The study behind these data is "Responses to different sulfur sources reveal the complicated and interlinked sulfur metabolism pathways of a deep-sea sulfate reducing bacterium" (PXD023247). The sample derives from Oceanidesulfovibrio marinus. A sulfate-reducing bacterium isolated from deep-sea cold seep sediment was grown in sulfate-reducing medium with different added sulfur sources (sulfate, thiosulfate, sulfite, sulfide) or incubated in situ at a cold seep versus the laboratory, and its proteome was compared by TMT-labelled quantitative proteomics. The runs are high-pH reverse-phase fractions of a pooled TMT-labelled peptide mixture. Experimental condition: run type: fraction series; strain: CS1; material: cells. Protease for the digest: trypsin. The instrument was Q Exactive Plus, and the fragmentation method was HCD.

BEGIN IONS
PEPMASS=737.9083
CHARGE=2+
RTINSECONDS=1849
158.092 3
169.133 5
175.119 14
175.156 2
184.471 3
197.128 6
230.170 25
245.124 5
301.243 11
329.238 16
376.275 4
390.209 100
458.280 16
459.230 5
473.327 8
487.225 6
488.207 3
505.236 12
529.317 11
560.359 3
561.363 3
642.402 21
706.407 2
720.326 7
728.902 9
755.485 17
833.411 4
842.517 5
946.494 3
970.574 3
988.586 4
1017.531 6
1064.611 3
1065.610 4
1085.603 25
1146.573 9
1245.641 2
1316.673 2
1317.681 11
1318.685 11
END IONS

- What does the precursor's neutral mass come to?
  Result 1473.802 Da; calc: (m/z − 1.00728) × 2.

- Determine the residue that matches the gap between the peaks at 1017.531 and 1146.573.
  The gap is 129.042, which matches glutamate (E), residue mass 129.043.

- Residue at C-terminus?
  Arginine, i.e. R.

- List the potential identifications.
  (tmt)-VEALISQDGASR (99%)

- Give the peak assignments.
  {"158.092": "y1-17", "175.119": "y1", "230.170": "tag ion", "245.124": "y2-17", "301.243": "a1", "329.238": "b1", "390.209": "y4", "458.280": "b2", "487.225": "y5-18", "488.207": "y5-17", "505.236": "y5", "529.317": "b3", "642.402": "b4", "720.326": "y7", "728.902": "prec-18(2+)", "755.485": "b5", "833.411": "y8", "842.517": "b6", "946.494": "y9", "970.574": "b7", "1017.531": "y10", "1085.603": "b8", "1146.573": "y11"}

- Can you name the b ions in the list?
  b1, b2, b3, b4, b5, b6, b7 and b8.